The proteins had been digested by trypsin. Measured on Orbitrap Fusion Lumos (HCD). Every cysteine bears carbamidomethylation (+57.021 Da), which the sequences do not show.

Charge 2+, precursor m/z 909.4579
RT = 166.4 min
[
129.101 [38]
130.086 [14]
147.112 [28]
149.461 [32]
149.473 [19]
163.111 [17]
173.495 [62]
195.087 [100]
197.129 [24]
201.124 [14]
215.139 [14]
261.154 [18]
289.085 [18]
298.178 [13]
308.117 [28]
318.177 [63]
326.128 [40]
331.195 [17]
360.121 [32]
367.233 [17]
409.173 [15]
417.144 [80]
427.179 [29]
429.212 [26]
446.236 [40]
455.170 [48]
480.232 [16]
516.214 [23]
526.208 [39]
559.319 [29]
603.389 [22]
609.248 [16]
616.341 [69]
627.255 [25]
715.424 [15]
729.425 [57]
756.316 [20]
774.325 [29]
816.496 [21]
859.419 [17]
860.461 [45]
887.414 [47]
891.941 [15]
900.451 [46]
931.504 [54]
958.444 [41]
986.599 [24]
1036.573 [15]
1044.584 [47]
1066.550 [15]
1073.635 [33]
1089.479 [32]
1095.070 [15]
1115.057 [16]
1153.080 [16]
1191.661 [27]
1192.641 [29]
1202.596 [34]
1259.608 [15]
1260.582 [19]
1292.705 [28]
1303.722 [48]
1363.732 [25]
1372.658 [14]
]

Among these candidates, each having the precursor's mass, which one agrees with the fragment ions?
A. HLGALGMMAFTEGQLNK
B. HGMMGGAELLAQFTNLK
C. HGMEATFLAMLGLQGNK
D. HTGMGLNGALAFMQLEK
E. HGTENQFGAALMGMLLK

HGMEATFLAMLGLQGNK, labeled C. Ion matches (b and y): 4 for A, 3 for B, 23 for C, 2 for D and 2 for E.

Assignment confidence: secure, 99%
Peak annotations:
m/z 147.112: y1
m/z 261.154: y2
m/z 318.177: y3
m/z 446.236: y4
m/z 559.319: y5
m/z 616.341: y6
m/z 729.425: y7
m/z 860.461: y8
m/z 931.504: y9
m/z 1044.584: y10
m/z 1191.661: y11
m/z 1292.705: y12
m/z 1363.732: y13
m/z 195.087: b2
m/z 326.128: b3
m/z 455.170: b4
m/z 526.208: b5
m/z 627.255: b6
m/z 774.325: b7
m/z 887.414: b8
m/z 958.444: b9
m/z 1089.479: b10
m/z 1372.658: b13
m/z 129.101: y1-H2O
m/z 130.086: y1-NH3
m/z 429.212: y4-NH3
m/z 308.117: b3-H2O
m/z 609.248: b6-H2O
m/z 756.316: b7-H2O
m/z 900.451: prec-H2O^2